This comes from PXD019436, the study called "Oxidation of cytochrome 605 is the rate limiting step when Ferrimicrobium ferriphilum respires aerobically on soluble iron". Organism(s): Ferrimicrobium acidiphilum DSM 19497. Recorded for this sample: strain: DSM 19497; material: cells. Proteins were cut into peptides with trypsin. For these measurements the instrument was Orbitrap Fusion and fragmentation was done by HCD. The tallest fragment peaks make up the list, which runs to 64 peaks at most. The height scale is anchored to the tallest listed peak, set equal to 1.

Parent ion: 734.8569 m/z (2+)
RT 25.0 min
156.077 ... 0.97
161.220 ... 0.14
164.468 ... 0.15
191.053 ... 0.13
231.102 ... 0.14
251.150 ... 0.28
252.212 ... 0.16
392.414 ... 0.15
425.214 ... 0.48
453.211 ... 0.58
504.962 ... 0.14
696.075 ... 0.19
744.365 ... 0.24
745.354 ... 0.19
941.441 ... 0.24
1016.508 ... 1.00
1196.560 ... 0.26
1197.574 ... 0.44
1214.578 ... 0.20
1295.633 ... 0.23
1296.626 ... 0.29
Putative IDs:
  SDIHPEYVTATVH, fairly high, 90%
Molecular formula: C65H97N17O22 | Calculated mass: 1467.6994 Da | Error: -0.1 ppm | Backbone bonds with an ion: 4 of 12 | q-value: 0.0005 | Species: Ferrimicrobium acidiphilum | Order not shown by the fragments: S1-H4, P5-V8, T9-T11
Peak assignments: 1016.508 is y9; 156.077 is y1; 453.211 is b4; 425.214 is a4; 1296.626 is b12-H2O isotope; 251.150 is internal-IH; 1196.560 is b11-H2O; 941.441 is b8; 1295.633 is b12-H2O; 1214.578 is b11